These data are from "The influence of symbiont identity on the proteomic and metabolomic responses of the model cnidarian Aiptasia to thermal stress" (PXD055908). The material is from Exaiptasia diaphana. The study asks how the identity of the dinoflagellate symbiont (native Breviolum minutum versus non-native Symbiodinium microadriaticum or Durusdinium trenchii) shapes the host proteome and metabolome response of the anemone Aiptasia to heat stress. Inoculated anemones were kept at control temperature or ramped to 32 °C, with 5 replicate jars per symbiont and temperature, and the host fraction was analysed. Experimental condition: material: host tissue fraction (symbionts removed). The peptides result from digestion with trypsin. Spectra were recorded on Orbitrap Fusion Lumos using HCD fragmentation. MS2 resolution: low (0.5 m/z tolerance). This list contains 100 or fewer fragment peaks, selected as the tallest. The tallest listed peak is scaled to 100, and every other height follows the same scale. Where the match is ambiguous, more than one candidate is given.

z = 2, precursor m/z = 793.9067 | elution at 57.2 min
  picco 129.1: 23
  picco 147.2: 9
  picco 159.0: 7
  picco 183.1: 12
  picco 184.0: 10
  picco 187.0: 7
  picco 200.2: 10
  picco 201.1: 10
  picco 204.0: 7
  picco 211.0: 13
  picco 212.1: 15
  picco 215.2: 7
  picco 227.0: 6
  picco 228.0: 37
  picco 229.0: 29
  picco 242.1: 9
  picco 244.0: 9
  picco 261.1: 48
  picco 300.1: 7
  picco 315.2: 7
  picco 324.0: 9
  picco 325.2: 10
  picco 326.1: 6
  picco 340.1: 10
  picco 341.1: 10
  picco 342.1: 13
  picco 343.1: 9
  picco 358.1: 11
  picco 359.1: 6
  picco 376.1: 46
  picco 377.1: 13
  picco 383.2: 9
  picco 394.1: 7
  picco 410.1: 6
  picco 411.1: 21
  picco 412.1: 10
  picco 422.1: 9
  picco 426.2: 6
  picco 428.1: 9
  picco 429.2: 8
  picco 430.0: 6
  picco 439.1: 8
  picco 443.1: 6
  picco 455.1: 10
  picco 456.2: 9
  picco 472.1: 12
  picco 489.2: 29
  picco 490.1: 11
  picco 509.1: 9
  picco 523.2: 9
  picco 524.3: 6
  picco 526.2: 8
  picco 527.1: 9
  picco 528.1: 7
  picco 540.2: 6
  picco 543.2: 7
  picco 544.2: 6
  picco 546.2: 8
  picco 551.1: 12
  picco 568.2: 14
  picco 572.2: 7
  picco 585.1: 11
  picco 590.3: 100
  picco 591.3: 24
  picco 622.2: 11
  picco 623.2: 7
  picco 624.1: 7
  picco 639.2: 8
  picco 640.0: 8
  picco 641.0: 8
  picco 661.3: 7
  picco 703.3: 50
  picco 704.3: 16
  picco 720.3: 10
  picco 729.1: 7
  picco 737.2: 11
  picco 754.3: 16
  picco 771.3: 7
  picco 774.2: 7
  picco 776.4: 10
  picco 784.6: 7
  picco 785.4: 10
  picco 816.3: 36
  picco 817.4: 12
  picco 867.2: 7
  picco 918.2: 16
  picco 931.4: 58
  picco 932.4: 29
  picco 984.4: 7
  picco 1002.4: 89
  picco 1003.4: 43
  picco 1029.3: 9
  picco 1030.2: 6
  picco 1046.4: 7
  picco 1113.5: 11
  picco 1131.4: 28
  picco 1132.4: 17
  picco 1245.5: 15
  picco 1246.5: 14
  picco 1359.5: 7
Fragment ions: 147.2 -> y1 | 204.0 -> y2 | 261.1 -> y3 | 376.1 -> y4 | 489.2 -> y5 | 590.3 -> y6 | 703.3 -> y7 | 816.3 -> y8 | 931.4 -> y9 | 1002.4 -> y10 | 1131.4 -> y11 | 1245.5 -> y12 | 1359.5 -> y13 | 228.0 -> b2 | 342.1 -> b3 | 585.1 -> b5 | 771.3 -> b7 | 129.1 -> y1-H2O | 187.0 -> y2-NH3 | 244.0 -> y3-NH3 | 472.1 -> y5-NH3 | 572.2 -> y6-H2O | 984.4 -> y10-H2O | 1113.5 -> y11-H2O | 211.0 -> b2-NH3 | 324.0 -> b3-H2O | 439.1 -> b4-NH3 | 568.2 -> b5-NH3 | 639.2 -> b6-NH3 | 754.3 -> b7-NH3 | 200.2 -> a2 | 428.1 -> a4 | 377.1 -> y4 M+1 | 490.1 -> y5 M+1 | 591.3 -> y6 M+1 | 704.3 -> y7 M+1 | 817.4 -> y8 M+1 | 932.4 -> y9 M+1 | 1003.4 -> y10 M+1 | 1132.4 -> y11 M+1 | 1246.5 -> y12 M+1
Putative peptide: INNNEADLITLDGGK [confident]
Modified residues: none
Elemental formula: C66H111N19O26
Theoretical neutral mass: 1585.7948 Da
Error: +2.6 ppm
Backbone bonds with an ion: 13 of 14
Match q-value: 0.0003
From protein: Transferrin (TF, A0A0N7ANC5)
Protein positions: 72-86
Species: Exaiptasia diaphana
Measured neutral mass: 1585.799 Da